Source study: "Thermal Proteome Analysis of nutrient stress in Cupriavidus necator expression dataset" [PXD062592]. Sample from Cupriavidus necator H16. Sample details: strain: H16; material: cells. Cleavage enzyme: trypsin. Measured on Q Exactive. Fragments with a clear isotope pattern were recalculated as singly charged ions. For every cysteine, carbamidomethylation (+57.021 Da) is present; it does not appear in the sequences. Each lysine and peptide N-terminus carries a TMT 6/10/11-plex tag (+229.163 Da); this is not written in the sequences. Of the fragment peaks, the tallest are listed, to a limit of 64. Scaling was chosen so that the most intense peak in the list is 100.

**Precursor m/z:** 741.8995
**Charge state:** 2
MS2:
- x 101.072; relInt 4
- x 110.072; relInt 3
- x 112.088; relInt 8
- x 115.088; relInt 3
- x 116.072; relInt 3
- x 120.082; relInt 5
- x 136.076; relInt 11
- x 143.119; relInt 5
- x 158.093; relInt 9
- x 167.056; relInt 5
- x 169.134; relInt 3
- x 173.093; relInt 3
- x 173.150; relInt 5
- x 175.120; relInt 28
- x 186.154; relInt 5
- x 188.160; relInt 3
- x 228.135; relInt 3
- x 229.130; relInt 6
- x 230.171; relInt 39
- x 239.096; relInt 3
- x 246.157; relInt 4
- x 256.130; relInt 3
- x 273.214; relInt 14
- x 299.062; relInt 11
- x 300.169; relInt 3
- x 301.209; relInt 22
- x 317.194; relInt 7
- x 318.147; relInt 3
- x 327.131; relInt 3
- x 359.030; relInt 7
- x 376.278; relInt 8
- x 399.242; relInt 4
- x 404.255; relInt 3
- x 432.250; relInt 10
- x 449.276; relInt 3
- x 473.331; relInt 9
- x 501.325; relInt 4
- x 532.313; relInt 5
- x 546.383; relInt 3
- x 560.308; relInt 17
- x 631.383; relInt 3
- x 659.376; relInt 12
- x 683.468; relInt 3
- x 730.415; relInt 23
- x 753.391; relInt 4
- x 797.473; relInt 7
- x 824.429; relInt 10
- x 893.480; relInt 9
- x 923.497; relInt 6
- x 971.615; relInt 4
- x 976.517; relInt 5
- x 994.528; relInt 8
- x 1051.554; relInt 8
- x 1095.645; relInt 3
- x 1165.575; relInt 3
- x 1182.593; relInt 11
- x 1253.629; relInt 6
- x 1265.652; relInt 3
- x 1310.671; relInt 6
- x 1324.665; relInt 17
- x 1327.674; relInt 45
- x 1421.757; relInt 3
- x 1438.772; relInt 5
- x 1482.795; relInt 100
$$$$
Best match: AMQVAYTATAAR - 99%
Mods: only the fixed ones | Theoretical neutral mass: 1481.7863 Da | Error: -1.3 ppm | Cleavages seen: 10 of 11 | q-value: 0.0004 | Observed mass: 1481.784 Da | Residues the ladder does not order: A8-T9
Labelled peaks: 175.120 y1 | 246.157 y2 | 317.194 y3 | 753.391 y7 | 824.429 y8 | 923.497 y9 | 1051.554 y10 | 1182.593 y11 | 301.209 b1 | 432.250 b2 | 560.308 b3 | 659.376 b4 | 730.415 b5 | 893.480 b6 | 994.528 b7 | 158.093 y1-NH3 | 229.130 y2-NH3 | 300.169 y3-NH3 | 1165.575 y11-NH3 | 976.517 b7-H2O | 273.214 a1 | 404.255 a2 | 532.313 a3 | 631.383 a4 | 1482.795 precursor | 101.072 Q immonium | 112.088 R-NH3 immonium | 136.076 Y immonium | 230.171 tag ion